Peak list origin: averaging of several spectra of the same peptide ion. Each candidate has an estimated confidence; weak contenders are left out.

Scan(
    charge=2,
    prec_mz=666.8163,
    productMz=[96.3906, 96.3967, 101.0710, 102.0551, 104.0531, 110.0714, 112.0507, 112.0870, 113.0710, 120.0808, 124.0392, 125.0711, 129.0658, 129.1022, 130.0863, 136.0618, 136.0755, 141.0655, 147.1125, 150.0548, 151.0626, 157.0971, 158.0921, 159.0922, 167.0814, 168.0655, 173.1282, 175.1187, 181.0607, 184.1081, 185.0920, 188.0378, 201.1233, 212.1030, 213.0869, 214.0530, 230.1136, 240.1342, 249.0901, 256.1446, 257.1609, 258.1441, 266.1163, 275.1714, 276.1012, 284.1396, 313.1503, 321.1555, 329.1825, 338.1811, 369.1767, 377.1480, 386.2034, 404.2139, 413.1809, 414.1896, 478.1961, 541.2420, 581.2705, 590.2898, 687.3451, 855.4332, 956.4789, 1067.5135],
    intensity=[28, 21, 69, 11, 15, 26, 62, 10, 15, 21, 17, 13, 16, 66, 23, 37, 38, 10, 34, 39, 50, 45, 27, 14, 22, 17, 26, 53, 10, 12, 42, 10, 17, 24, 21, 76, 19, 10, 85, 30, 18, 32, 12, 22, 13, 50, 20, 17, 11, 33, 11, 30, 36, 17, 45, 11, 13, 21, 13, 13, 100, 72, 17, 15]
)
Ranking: {"TM(+15.99)QTPAPWEQK": "99%"}
Cleavages seen: 8 of 10; Residues whose order the peaks leave open: T1-M2, P5-A6
Interpreted peaks: imm Q (101.0710), imm E (102.0551), imm M (104.0531), y1-H2O (129.1022), y1-NH3 (130.0863), y1 (147.1125), imm W (159.0922), b2-CH4SO (185.0920), b2 (249.0901), y2-H2O (257.1609), y2-NH3 (258.1441), y2 (275.1714), b3-CH4SO (313.1503), b3 (377.1480), y3-H2O (386.2034), y3 (404.2139), internal PWE (413.1809), internal PWE 13C (414.1896), b4 (478.1961), internal PWEQ (541.2420), internal PAPWE (581.2705), y4 (590.2898), y5 (687.3451), y7 (855.4332), y8 (956.4789), y9-NH3 (1067.5135)

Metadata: Derived from Escherichia coli. Note that fragmentation was by HCD.